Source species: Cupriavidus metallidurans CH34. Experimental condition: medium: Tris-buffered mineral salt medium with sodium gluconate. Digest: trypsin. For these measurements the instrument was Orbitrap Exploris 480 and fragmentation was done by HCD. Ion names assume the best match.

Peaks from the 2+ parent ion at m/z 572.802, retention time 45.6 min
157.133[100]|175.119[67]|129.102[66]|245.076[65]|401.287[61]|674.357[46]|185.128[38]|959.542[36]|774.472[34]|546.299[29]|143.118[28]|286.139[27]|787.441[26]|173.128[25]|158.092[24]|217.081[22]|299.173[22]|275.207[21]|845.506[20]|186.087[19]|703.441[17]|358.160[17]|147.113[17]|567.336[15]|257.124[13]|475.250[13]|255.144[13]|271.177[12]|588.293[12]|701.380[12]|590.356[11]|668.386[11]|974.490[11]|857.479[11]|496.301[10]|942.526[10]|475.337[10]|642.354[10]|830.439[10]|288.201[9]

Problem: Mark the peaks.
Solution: 175.119: y1 +R, 546.299: y5, 674.357: y6 +Q, 787.441: y7 +L, 245.076: b2 +DE, 358.160: b3 +L, 158.092: y1-NH3, 217.081: a2

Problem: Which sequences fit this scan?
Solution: DELLQAAQTR
Confidence: 99%

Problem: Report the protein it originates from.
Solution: Rhodanese-related sulfurtransferase (Rmet_2063, Q1LLN4), residues 5 to 14.

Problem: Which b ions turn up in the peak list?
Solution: b2 and b3.